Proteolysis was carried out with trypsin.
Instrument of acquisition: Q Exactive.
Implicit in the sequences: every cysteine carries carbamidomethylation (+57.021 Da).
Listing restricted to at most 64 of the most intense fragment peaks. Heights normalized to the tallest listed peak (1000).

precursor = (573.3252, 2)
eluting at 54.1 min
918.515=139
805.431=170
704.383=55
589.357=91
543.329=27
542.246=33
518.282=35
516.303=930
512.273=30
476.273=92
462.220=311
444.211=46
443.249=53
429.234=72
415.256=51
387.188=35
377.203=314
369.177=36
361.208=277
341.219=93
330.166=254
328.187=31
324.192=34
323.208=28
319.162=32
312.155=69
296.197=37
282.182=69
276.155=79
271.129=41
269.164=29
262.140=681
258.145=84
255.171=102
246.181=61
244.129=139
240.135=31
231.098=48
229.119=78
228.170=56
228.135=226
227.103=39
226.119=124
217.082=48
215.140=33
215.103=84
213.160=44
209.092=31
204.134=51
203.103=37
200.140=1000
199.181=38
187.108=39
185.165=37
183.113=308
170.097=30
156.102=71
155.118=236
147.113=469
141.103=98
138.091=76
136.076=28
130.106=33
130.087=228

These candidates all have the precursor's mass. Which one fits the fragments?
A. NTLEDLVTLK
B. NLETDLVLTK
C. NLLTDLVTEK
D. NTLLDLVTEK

Option C, NLLTDLVTEK. Looking at matched b and y ions, we get 2 for A, 4 for B, 11 for C and 7 for D.

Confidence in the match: 99%
Assignments: 147.113 [y1]; 276.155 [y2]; 377.203 [y3]; 476.273 [y4]; 589.357 [y5]; 704.383 [y6]; 805.431 [y7]; 918.515 [y8]; 516.303 [y9++]; 228.135 [b2]; 341.219 [b3]; 130.087 [y1-NH3]; 258.145 [y2-H2O]; 323.208 [b3-H2O]; 324.192 [b3-NH3]; 200.140 [a2]; 185.165 [LV-CO internal]; 203.103 [TE-CO internal]; 213.160 [LV internal]; 215.140 [LT internal]; 217.082 [TD internal]; 229.119 [DL internal]; 231.098 [TE internal]; 312.155 [LTD-H2O internal]; 328.187 [DLV internal]; 330.166 [LTD internal]; 429.234 [TDLV internal]; 443.249 [LLTD internal]